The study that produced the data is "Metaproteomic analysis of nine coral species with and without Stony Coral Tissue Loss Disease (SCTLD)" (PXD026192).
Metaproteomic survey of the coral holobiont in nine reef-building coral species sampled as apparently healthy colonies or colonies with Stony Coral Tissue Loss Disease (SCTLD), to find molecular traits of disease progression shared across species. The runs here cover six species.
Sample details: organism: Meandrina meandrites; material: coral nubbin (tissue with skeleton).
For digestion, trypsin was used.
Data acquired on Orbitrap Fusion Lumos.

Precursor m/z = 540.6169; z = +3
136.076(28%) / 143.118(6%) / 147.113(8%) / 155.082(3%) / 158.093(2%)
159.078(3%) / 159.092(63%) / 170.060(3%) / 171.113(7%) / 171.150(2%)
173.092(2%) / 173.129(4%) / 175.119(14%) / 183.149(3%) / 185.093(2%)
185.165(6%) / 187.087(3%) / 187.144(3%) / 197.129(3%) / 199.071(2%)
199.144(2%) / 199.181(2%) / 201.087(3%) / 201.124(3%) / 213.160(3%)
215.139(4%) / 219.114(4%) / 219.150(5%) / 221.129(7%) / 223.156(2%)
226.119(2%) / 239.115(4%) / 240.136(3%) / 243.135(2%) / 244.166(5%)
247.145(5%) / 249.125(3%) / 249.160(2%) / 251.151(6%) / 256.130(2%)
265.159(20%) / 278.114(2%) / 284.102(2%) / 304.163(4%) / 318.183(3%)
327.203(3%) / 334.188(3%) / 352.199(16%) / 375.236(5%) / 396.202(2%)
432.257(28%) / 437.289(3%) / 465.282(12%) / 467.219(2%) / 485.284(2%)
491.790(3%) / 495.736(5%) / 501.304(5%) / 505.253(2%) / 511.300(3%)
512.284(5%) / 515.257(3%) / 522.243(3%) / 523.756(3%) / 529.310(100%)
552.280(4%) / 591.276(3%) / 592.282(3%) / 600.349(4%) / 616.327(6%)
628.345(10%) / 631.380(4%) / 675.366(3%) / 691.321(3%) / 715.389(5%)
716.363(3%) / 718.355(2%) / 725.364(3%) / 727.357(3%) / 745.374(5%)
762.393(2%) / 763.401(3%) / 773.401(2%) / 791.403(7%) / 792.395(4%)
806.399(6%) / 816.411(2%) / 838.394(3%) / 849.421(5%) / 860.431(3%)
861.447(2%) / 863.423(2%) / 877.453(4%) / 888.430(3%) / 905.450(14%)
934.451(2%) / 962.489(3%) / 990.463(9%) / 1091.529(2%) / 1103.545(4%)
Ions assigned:
y1: 175.119
y3: 375.236
y4: 432.257
y5: 529.310
y5^2: 265.159
y6: 715.389
b2: 215.139
b3: 352.199
b4: 465.282
b5: 628.345
b6: 791.403
b7: 905.450
b8: 1091.529
y1-NH3: 158.093
y5-H2O: 511.300
y5-NH3: 512.284
b2-H2O: 197.129
b3-H2O: 334.188
b6-H2O: 773.401
b7-NH3: 888.430
a2: 187.144
a4: 437.289
a5: 600.349
a7: 877.453
PG internal: 155.082
GT internal: 159.078
TV-CO internal: 173.129
TV internal: 201.124
HL-CO internal: 223.156
TH internal: 239.115
HL internal: 251.151
PGT internal: 256.130
YN internal: 278.114
Imm-Y: 136.076
Imm-W: 159.092
Best match: LTHLYYNWPGTVR
Est. probability: 99%
Also possible: none close
Modified residues: none
Calculated monoisotopic mass: 1618.8256 Da
Error: +2.0 ppm
Bonds covered: 10 of 12
Order taken from the database: L1-T2, T11-V12